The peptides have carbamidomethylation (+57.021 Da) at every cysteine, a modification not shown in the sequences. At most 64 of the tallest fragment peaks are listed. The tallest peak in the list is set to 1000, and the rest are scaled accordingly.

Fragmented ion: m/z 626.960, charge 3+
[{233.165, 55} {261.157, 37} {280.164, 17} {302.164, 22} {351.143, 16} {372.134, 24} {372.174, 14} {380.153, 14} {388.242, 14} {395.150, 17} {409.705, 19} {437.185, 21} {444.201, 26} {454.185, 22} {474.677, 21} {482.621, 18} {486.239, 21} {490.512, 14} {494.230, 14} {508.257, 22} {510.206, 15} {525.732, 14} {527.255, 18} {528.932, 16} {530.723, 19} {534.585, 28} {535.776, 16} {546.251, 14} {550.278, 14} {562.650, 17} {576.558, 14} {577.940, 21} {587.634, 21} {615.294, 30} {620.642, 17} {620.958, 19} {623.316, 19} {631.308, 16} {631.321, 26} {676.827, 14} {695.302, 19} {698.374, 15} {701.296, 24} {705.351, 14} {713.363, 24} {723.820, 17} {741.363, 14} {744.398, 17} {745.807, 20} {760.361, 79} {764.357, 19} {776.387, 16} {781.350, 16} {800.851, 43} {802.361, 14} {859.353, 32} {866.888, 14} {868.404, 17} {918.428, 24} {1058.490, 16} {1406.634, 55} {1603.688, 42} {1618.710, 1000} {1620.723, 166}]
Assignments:
444.201  y3 +HCK
701.296  y5 +CP
351.143  y5 2+
859.353  y7 +GT
1406.634  y11
1618.710  y13 +PD
577.940  y14 3+ +L
261.157  b2 +FL
866.888  b14 2+
695.302  y11-NH3 2+
800.851  y13-H2O 2+
233.165  a2
620.958  prec-H2O 3+
395.150  internal CPH
631.321  internal PDRYV
760.361  internal PDRYVE
Putative IDs:
1) FLPDRYVEGTCPHCK - 90%
Molecular formula: C82H123N23O24S2; Explained intensity: 59%; Backbone bonds with an ion: 7 of 14; Species: Caulobacter vibrioides; Residues whose order the peaks leave open: P3-D4, R5-E8, G9-T10, C11-P12, H13-C14

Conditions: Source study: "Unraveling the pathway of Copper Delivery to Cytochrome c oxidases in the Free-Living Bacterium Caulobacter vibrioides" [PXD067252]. Sample from Caulobacter vibrioides NA1000. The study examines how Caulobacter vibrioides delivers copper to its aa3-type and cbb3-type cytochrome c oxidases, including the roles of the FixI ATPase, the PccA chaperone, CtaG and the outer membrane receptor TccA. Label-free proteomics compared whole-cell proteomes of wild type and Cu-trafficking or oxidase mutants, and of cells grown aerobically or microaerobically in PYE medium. Sample conditions: strain: NA1000; material: whole cells. For digestion, trypsin was used. Tandem mass spectra were obtained on timsTOF Pro.